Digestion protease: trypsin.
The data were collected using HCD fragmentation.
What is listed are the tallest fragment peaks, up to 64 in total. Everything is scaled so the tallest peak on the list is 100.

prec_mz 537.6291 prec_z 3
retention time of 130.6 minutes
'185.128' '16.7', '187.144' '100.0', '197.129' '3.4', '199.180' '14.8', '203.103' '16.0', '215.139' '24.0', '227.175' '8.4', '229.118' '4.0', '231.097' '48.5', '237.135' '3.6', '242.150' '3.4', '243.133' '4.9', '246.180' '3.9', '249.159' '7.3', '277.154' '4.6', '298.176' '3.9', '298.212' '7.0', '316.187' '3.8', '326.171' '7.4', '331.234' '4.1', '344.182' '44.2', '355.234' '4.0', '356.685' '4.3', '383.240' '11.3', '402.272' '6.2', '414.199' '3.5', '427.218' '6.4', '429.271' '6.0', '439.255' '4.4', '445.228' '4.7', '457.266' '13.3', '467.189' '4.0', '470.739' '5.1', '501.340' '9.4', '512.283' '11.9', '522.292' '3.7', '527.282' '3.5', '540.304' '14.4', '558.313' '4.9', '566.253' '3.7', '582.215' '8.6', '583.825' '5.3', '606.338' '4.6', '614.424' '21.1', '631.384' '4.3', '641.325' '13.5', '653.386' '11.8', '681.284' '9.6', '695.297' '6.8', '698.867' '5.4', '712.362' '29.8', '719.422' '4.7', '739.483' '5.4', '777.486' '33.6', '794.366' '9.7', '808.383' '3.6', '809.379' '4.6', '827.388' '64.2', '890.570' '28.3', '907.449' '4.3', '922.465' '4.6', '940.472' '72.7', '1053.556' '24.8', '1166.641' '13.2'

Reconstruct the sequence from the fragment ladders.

The precursor at m/z 537.6291 with charge 3+ has a neutral mass of 1609.865 Da.

y ions in order from the C-terminus, measured from water plus a proton (19.018):
y2 246.180: +227.162 = possibly K + V (order not shown)
y3 383.240: +137.060 = H
y4 512.283: +129.043 = E
y5 641.325: +129.042 = maybe E
y6 712.362: +71.037 = A
y7 827.388: +115.026 = D
y8 940.472: +113.084 = L/I
y9 1053.556: +113.084 = L/I
y10 1166.641: +113.085 = L/I
From the end of the y ladder to the whole peptide (MH+): 444.23 = unidentified residues

Reading the b ions from the N-terminus, with a proton (1.007) as the start:
b2 215.139: +214.132 = possibly L/I + T (order not shown)
b3 316.187: +101.048 = T
b4 445.228: +129.041 = E
b5 558.313: +113.085 = L/I

Sequence with mass gaps: [214.132 Da]TELLLDA[129.042 Da]EH[227.162 Da]. Mass does not tell L from I, so L stands for either.

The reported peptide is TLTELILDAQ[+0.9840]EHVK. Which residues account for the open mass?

214.132 = TL (calculated 214.132)
129.042 = Q[+0.9840] (calculated 129.043)
227.162 = VK (calculated 227.163)
Total: 1609.856 Da calculated, 1609.865 Da from the precursor.

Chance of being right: 99%
What each peak is: y2 at 246.180; y3 at 383.240; y4 at 512.283; y5 at 641.325; y6 at 712.362; y6(2+) at 356.685; y7 at 827.388; y7(2+) at 414.199; y8 at 940.472; y8(2+) at 470.739; y9 at 1053.556; y9(2+) at 527.282; y10 at 1166.641; y10(2+) at 583.825; y12(2+) at 698.867; b2 at 215.139; b3 at 316.187; b4 at 445.228; b5 at 558.313; y7-H2O at 809.379; y8-H2O at 922.465; b2-H2O at 197.129; b3-H2O at 298.176; b4-H2O at 427.218; b5-H2O at 540.304; b6-H2O at 653.386; a2 at 187.144; internal LI-CO at 199.180; internal TE-CO at 203.103; internal LI at 227.175; internal LD at 229.118; internal TE at 231.097; internal HV at 237.135; internal EL at 243.133; internal LTE-H2O at 326.171; internal LTE at 344.182; internal LTEL at 457.266; internal AQ[+0.9840]EH at 467.189